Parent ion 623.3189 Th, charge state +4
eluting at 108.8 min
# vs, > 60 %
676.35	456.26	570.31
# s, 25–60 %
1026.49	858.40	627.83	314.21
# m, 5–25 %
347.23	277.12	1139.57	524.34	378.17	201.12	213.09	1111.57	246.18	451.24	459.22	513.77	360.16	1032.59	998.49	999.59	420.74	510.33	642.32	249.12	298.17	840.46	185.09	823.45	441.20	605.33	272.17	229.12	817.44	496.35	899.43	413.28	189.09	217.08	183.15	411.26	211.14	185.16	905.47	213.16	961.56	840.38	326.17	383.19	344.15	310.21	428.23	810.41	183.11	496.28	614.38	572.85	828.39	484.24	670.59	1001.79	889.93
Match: SEELRQDPALPDLDAPESVRPR [very strong, 99%]
Formula: C105H172N32O38
Error: -1.8 ppm
Backbone bonds with an ion: 11 of 21
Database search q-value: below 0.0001
Taxon: Chlorobaculum tepidum
Stretches of unproven order: S1-E2, E3-D7, P8-A9, P16-E17, S18-R20, P21-R22
Annotation:
y2 272.17
y5 614.38
y7 840.46
y7²⁺ 420.74
y8²⁺ 456.26
y9²⁺ 513.77
y10²⁺ 570.31
y11²⁺ 627.83
y12²⁺ 676.35
y12³⁺ 451.24
b2 217.08
b7 858.40
b9 1026.49
b10 1139.57
y7-NH3 823.45
b4-H2O 441.20
b7-H2O 840.38
a2 189.09
a9 998.49
a10 1111.57
internal LP-CO 183.15
internal DP-CO 185.09
internal DL-CO 201.12
internal LP 211.14
internal DP 213.09
internal DL 229.12
internal LPD 326.17
internal DLD 344.15

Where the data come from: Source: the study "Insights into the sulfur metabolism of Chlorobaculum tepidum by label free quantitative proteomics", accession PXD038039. Material from Chlorobaculum tepidum TLS was analysed. Sample conditions: material: whole cell lysate; time: 40 hours post incubation. Enzymatic digestion was performed using trypsin. Acquired with HCD fragmentation.